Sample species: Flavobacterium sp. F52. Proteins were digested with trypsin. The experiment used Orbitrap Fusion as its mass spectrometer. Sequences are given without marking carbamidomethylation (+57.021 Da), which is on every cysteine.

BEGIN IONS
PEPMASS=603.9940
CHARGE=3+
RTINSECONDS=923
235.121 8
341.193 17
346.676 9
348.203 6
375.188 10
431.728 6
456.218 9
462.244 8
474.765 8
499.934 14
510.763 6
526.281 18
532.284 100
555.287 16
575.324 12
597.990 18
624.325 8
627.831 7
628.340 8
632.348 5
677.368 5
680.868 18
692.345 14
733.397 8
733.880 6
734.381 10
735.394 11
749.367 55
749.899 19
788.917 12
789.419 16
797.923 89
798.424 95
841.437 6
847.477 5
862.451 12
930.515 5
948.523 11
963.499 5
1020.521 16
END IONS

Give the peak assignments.
341.193 (y3 +HGK), 456.218 (y4 +D), 555.287 (y5 +V), 692.345 (y6 +H), 346.676 (y6^2), 749.367 (y7 +G), 375.188 (y7^2), 862.451 (y8 +I), 431.728 (y8^2), 963.499 (y9 +T), 1020.521 (y10 +G), 510.763 (y10^2), 624.325 (y12^2 +NI), 680.868 (y13^2 +L), 499.934 (y14^3 +H), 797.923 (y15^2 +P), 532.284 (y15^3), 677.368 (b6), 847.477 (b8 +IG), 948.523 (b9 +T), 474.765 (b9^2), 735.394 (b14^2), 788.917 (y15-H2O^2), 930.515 (b9-H2O), 597.990 (precursor-H2O^3), 348.203 (internal PHL), 462.244 (internal PHLN), 575.324 (internal PHLNI), 632.348 (internal PHLNIG), 789.419 (y15-H2O^2 13C), 798.424 (y15^2 13C)

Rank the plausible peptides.
SKPHLNIGTIGHVDHGK, near certain